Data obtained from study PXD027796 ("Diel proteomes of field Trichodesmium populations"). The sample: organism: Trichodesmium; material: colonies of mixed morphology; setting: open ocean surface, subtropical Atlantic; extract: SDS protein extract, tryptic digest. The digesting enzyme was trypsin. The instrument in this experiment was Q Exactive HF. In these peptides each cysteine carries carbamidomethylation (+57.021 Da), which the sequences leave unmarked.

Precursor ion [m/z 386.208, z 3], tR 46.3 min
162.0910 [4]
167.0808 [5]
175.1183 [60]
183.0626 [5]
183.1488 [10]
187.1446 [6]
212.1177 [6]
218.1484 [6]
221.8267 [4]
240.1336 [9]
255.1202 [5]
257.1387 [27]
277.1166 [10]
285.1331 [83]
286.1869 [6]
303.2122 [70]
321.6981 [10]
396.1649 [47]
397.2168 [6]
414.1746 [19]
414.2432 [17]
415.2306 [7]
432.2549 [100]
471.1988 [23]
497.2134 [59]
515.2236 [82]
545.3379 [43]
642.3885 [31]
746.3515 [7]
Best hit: HFETPIEKR - probable / HFETPLEKR - outside chance
Mass alone cannot separate the I and L versions.
Bonds covered: 7 of 8
Fragment annotation for the first candidate: 432.25 is y3+; 285.13 is b2+; 515.22 is b4+; 303.21 is y2+; 175.12 is y1+; 497.21 is b4-H2O+; 396.16 is b3-H2O+; 545.34 is y4+; 642.39 is y5+; 257.14 is a2+; 414.17 is b3+; 414.24 is y3-H2O+; 321.70 is y5++; 277.12 is int(FE); 415.23 is y3-NH3+; 286.19 is y2-NH3+